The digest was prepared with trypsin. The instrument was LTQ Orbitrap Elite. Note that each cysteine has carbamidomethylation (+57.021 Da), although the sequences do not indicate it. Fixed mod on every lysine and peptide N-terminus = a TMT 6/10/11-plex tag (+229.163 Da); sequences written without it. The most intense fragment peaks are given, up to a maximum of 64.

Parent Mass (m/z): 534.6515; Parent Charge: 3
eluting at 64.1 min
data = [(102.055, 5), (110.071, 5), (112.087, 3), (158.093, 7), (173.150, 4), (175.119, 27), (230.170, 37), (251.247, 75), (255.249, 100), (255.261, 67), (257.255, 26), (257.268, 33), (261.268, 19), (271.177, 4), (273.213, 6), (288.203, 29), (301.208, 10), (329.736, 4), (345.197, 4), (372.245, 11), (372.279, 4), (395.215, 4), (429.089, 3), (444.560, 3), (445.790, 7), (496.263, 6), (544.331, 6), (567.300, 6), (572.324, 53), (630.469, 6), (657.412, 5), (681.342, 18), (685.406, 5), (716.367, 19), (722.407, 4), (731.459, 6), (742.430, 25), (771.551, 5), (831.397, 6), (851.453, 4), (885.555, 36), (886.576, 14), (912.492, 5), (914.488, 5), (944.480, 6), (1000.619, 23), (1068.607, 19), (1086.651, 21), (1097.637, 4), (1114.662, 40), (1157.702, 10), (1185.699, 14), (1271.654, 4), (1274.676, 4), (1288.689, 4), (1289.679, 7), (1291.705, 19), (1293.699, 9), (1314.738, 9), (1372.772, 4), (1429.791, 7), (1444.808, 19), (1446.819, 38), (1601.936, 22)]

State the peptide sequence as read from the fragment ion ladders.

The precursor has m/z 534.6515 and charge 3+, which gives a neutral mass of 1600.933 Da.

y series from the C-terminal end, starting value H2O + H+ (19.018):
y1 175.119: +156.101 = R
y2 288.203: +113.084 = L/I
y ion 716.367: +428.164 = a stretch that the mass alone does not identify
y ion 831.397: +115.030 = D
y ion 944.480: +113.083 = L/I
Taking the last y ion from MH+ leaves 657.46 = maybe A + K(+229.16), after taking off the terminal +229.16; order not shown

Here is the b series, read from the N-terminus and starting from a proton (1.007):
b1 301.208: +300.201 = A with the terminal +229.16
b3 771.551: +470.343 = maybe K(+229.16) + L/I; order not shown
b4 886.576: +115.025 = D
b5 1000.619: +114.043 = N
b6 1114.662: +114.043 = N
b7 1185.699: +71.037 = A
b8 1314.738: +129.039 = E
Remaining mass between the last b ion and MH+ - H2O: 269.19 = maybe L/I + R; order not shown

Across the two ladders, b 301.208 to the complement of y 944.480: 357.26 = K(+229.16)

The matched peptide reads AKLDNNAELR and has a calculated mass of 1600.930 Da. The masses do not tell L from I, so that choice is not read from the ladders.

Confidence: 99%
Fragment matches:
- 175.119: y1
- 288.203: y2
- 716.367: y6
- 831.397: y7
- 944.480: y8
- 301.208: b1
- 329.736: b2^2+
- 771.551: b3
- 886.576: b4
- 1000.619: b5
- 1114.662: b6
- 1185.699: b7
- 1314.738: b8
- 158.093: y1-NH3
- 271.177: y2-NH3
- 1097.637: b6-NH3
- 273.213: a1
- 630.469: a2
- 1157.702: a7
- 1601.936: p
- 102.055: imm. E
- 112.087: imm. R-NH3
- 230.170: cleaved tag